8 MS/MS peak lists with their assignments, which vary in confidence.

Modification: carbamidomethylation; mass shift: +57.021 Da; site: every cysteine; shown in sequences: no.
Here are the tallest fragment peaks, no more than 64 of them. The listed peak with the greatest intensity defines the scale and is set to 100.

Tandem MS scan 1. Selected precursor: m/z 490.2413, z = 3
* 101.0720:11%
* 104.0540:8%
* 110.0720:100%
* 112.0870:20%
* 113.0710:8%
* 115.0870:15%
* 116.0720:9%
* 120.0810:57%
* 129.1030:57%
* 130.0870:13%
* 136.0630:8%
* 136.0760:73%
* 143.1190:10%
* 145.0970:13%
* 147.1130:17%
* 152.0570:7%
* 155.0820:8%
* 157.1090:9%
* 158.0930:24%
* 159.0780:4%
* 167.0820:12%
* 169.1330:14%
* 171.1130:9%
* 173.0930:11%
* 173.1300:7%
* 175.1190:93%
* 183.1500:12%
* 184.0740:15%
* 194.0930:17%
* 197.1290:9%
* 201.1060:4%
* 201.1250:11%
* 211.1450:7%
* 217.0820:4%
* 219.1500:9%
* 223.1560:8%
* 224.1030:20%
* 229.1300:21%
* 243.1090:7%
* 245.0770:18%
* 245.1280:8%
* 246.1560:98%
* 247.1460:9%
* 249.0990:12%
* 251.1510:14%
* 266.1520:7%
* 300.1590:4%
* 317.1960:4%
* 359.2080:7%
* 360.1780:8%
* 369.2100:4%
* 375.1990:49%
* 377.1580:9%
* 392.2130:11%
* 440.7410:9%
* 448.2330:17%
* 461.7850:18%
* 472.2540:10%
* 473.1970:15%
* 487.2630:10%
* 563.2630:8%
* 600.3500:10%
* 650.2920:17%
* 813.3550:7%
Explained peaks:
y2	246.16
y1	175.12
imm Y	136.08
y1-NH3	158.09
y2-NH3	229.13
imm R-NH3	112.09
y4	448.23
y6	650.29
a2	145.10
b2	173.09
y1-H2O	157.11
imm M	104.05
b2-H2O	155.08
y5	563.26
y7	813.36
y3	317.20
Ranking:
- TAAVEALYSDMAAR 99%
Theoretical neutral mass: 1467.7028 Da
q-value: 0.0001
Protein match: 60S ribosomal protein L20 (NCU08389, V5IQT8)
Measured neutral mass: 1467.702 Da
Residues the ladder does not order: T1-A2, A3-L7

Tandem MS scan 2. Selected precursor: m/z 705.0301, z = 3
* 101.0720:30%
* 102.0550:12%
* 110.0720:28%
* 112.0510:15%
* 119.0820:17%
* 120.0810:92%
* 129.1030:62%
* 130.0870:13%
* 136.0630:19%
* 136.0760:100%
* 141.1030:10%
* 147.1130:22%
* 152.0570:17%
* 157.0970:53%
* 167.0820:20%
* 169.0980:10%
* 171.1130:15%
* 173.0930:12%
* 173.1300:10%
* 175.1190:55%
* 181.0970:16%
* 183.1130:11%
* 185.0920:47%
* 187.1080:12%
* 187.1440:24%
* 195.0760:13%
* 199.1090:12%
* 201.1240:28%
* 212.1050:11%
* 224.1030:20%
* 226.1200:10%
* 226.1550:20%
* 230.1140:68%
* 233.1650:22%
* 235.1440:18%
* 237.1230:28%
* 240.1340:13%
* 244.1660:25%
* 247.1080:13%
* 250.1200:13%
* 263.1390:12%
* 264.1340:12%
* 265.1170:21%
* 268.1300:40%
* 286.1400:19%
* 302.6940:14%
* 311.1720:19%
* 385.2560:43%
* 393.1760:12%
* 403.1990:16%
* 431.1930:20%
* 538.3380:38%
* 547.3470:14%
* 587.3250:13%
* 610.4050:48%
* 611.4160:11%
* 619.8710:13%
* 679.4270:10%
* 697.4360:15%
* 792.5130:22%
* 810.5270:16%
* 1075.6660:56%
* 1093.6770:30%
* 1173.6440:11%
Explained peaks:
imm Y	136.08
int TQ	230.11
y10-H3PO4	1075.67
y1	175.12
a2	157.10
y5	610.41
b2	185.09
y3	385.26
b3-H2O	268.13
y10-H3PO4++	538.34
imm Q	101.07
int VT	201.12
int TY-CO	237.12
y7-H2O	792.51
int TY	265.12
int PK	226.16
b4-H2O	431.19
b2-H2O	167.08
b3	286.14
int YV-CO	235.14
int PT-H2O	181.10
y7	810.53
y6	697.44
int PT-CO	171.11
y10++	587.33
y11-H3PO4++	619.87
int TY-H2O	247.11
int YV	263.14
int PT	199.11
int TQY	393.18
int TQ-H2O	212.11
int VT-H2O	183.11
y10	1173.64
y6-H2O	679.43
int VT-CO	173.13
Ranking:
- SPTYVTQYPS(ph)VLSPKPLR 80%
- SPTYVTQYPSVLS(ph)PKPLR 15%
Same sequence; the site is what is uncertain.
Protein match: Glycogenin (gnn, V5ILS6)
Measured neutral mass: 2112.068 Da

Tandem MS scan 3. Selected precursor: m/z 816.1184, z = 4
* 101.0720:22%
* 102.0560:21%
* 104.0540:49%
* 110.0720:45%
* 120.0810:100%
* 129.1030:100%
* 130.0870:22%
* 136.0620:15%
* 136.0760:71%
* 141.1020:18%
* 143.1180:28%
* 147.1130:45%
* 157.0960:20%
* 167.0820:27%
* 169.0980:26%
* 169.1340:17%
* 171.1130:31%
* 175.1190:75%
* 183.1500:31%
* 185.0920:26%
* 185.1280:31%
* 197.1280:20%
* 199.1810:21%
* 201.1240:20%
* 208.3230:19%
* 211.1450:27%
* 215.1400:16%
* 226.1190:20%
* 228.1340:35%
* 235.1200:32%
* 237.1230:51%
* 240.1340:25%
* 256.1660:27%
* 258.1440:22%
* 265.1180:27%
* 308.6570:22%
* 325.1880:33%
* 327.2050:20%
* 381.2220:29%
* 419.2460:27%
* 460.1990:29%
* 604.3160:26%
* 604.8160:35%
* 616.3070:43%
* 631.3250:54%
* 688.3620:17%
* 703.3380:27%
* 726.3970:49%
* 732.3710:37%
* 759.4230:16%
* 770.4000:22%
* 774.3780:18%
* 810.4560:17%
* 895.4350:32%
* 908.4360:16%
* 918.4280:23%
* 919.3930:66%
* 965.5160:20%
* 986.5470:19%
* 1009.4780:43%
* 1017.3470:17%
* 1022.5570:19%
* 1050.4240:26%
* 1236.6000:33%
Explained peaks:
y1-H2O	129.10
imm F	120.08
imm Y	136.08
b8-H3PO4	919.39
y6	726.40
imm M	104.05
y1	147.11
imm H	110.07
int PIN	325.19
y3	381.22
b8-H3PO4++	460.20
b9-H3PO4	1050.42
int PAA	240.13
y1-NH3	130.09
imm E	102.06
y9	965.52
int GPA	226.12
y10	1022.56
b8	1017.35
Ranking:
- RTYAS(ph)ENDMPSEGSYPINFGPAAPFTPHK 60%
- RT(ph)YASENDMPSEGSYPINFGPAAPFTPHK 25%
Same sequence; the site is what is uncertain.
Protein match: Proteophosphoglycan 5 (NCU06223, Q7SBT2)
Measured neutral mass: 3260.444 Da

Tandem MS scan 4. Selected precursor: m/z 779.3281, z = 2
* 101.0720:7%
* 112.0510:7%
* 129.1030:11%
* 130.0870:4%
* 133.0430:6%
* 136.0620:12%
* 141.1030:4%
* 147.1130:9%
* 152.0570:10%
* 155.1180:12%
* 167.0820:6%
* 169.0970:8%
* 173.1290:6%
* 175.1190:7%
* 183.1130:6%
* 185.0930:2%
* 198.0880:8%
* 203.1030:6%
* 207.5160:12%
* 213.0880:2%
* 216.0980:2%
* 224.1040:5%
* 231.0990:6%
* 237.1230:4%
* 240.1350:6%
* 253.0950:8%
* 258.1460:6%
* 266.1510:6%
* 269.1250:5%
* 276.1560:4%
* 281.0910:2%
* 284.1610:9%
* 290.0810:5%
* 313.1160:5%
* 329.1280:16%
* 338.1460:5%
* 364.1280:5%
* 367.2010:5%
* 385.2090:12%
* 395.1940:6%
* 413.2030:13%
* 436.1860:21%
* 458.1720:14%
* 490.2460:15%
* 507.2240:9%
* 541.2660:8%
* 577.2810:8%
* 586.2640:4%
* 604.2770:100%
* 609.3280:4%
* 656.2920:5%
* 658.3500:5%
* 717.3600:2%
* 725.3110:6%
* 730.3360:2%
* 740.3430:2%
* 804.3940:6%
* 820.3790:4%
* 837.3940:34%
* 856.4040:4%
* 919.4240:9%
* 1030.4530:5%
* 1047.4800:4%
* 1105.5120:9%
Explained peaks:
y5	604.28
y3	436.19
int PAC	329.13
int PACE	458.17
b4-H3PO4	413.20
y1-H2O	129.10
y4	507.22
y8	919.42
b3-H3PO4	284.16
y1	147.11
a2	253.10
b5-H3PO4	541.27
int PA	169.10
imm Q	101.07
b2-H3PO4	183.11
int TE	231.10
y7	804.39
int TE-CO	203.10
imm C(cam)	133.04
y2-H2O	258.15
int CE	290.08
b6-H3PO4	656.29
y9-NH3	1030.45
b3-H2O	364.13
y2	276.16
int PA-CO	141.10
y5-H2O	586.26
y9	1047.48
b8-H3PO4	856.40
y1-NH3	130.09
prec-H3PO4++	730.34
int TE-H2O	213.09
y6	717.36
b2	281.09
Ranking:
- S(ph)ITEQDSIPACEK 95%
Theoretical neutral mass: 1556.6430 Da
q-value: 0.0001
Protein match: Pre-mRNA-splicing factor isy1 (msp-7, Q7SHY8)
Measured neutral mass: 1556.642 Da
Residues the ladder does not order: S1-I2, T3-E4

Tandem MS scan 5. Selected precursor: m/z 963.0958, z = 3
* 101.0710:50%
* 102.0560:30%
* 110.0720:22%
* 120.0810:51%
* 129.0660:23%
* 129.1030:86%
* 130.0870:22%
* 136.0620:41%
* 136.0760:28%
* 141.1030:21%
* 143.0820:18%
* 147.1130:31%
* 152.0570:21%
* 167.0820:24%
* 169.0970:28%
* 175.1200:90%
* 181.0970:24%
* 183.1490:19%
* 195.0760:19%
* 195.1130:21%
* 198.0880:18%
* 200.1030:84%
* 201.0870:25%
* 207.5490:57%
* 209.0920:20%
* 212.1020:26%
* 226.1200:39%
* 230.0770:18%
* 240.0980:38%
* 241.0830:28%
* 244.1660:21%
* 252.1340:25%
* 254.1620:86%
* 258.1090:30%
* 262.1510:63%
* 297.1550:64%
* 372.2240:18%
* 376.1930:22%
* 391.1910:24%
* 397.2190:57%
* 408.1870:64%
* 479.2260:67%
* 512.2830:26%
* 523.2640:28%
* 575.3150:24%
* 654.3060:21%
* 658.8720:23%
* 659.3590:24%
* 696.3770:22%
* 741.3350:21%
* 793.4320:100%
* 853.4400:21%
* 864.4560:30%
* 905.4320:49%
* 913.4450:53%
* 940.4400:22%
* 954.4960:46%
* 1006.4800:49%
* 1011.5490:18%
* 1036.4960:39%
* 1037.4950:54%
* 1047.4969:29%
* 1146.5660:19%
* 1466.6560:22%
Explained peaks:
y1	175.12
y2	262.15
imm Q	101.07
y9	1006.48
y8	905.43
b2-NH3	226.12
imm E	102.06
y5	575.32
y3	391.19
b8-H3PO4	853.44
Ranking:
- KNS(ph)DLEALSEQAEEQQTSNEALESR at M+1 5%
- RPS(ph)IAT(ph)TSSSQNLDNGSFAPPSSIHR 5%
- RPS(ph)IATTS(ph)SSQNLDNGSFAPPSSIHR 5%
- RPS(ph)IATTSS(ph)SQNLDNGSFAPPSSIHR 5%
Measured neutral mass: 2886.266 Da (M+1 peak)

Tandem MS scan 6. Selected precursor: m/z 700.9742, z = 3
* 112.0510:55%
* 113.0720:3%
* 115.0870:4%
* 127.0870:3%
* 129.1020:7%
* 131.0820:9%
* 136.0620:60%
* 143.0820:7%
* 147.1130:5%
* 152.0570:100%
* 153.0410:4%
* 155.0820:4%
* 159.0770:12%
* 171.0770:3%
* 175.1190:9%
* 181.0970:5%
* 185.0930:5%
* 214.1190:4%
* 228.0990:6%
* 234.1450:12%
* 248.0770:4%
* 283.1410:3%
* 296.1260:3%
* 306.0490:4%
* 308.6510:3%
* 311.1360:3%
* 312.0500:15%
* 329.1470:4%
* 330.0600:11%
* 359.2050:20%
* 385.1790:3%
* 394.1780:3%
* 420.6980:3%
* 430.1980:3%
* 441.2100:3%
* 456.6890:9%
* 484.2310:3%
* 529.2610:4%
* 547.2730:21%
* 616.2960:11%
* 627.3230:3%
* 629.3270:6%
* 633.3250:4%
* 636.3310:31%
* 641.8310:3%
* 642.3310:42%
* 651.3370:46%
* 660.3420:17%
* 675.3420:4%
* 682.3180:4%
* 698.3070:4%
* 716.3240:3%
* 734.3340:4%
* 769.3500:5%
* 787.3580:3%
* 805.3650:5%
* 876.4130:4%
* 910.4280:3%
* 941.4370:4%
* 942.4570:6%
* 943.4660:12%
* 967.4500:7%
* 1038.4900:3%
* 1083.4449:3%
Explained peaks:
y5	547.27
y2	234.15
b2	159.08
y6-H3PO4	616.30
y8++	456.69
a2	131.08
y1-H2O	129.10
b3-H2O	228.10
b10	805.37
y1	147.11
b4-H2O	329.15
b9	734.33
y5-H2O	529.26
b11	876.41
b10-H2O	787.36
b5-H2O	430.20
y11	1083.44
b9-H2O	716.32
y6-H3PO4++	308.65
Ranking:
- ASSTTGSAAAAAAGGGPTS(ph)PSESK 90%
Theoretical neutral mass: 2099.9008 Da
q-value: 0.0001
Protein match: DNA polymerase epsilon subunit D (NCU03073, Q7SDT7)
Measured neutral mass: 2099.901 Da
Residues the ladder does not order: A1-S2, S3-A9, P17-S19, P20-E22

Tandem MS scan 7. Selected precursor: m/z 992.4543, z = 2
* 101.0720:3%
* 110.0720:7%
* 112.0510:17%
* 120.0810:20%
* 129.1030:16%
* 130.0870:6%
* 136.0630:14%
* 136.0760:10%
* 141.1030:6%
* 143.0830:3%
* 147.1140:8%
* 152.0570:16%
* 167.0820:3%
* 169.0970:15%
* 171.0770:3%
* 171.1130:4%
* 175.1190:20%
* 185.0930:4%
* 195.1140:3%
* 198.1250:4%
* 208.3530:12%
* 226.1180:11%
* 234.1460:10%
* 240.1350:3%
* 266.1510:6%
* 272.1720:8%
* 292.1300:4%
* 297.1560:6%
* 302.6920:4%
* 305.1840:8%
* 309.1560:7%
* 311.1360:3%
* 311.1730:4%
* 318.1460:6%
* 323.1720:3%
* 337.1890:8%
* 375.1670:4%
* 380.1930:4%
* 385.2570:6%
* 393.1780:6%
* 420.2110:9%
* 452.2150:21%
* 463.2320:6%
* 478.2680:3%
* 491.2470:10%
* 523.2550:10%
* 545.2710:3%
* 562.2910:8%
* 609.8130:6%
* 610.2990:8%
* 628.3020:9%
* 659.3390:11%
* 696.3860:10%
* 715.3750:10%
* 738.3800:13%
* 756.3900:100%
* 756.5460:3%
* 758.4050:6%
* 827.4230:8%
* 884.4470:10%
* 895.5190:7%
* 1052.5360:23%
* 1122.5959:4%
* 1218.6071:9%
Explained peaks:
y8	756.39
y12	1052.54
int PPAAD	452.22
imm F	120.08
y1-H2O	129.10
int PA	169.10
y8-H2O	738.38
int PAG	226.12
y7	659.34
y2	234.15
y10	884.45
int PPAADA	523.26
y5	491.25
y4	420.21
y1	147.11
y6	562.29
y3	305.18
int APPA	337.19
y9	827.42
b4	393.18
y1-NH3	130.09
int PAGA	297.16
int PA-CO	141.10
int APP	266.15
b3-H2O	318.15
b4-H2O	375.17
int SFG	292.13
int GL	171.11
int AA	143.08
b6-H2O	545.27
int PAA	240.14
int PP	195.11
int GAPP	323.17
b2-H2O	171.08
Ranking:
- TSFGLGSTT(ph)PAGAPPAADASK 60%
- TSFGLGST(ph)TPAGAPPAADASK 20%
- TSFGLGS(ph)TTPAGAPPAADASK 20%
Same sequence; the site is what is uncertain.
Protein match: Nucleoporin NSP1 (NCU02808, Q7SEK6)
Measured neutral mass: 1982.894 Da

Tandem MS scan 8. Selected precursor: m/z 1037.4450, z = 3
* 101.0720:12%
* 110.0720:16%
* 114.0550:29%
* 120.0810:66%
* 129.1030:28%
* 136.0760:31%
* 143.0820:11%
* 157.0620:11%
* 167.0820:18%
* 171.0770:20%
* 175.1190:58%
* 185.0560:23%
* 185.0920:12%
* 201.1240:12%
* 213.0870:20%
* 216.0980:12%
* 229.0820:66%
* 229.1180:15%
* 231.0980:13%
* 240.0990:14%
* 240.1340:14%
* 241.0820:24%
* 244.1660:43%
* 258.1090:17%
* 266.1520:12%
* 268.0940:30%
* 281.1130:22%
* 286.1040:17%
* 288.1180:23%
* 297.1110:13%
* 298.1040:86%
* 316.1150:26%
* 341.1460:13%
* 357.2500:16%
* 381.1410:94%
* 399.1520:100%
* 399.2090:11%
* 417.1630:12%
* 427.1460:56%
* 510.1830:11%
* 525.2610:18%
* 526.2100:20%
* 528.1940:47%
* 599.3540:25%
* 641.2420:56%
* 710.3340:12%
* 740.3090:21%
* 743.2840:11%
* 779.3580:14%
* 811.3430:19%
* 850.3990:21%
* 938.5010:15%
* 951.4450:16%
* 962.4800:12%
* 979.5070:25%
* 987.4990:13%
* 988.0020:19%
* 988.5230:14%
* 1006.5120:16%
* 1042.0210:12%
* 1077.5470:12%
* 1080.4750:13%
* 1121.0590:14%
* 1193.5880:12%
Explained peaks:
b4-H2O	399.15
b3-H2O	298.10
b2	229.08
y1	175.12
b5-H2O	528.19
b1	114.06
b3	316.12
a3	288.12
imm H	110.07
imm Q	101.07
y7-H3PO4	710.33
b4	417.16
b7-H2O	743.28
y3	399.21
Ranking:
- (ac)-ADSTEQSAAAQLLQQHLET(ph)ASNAGS(ph)SHR 50%
- (ac)-ADSTEQSAAAQLLQQHLETAS(ph)NAGS(ph)SHR 35%
Same sequence; the site is what is uncertain.
Protein match: RNA binding effector protein Scp160 (NCU03897, V5IM50)
Measured neutral mass: 3109.313 Da

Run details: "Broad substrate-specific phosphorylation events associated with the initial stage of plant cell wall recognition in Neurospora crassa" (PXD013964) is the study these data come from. The specimen is from Neurospora crassa. Peptides were produced with trypsin as the protease. Instrument for these spectra: Q Exactive.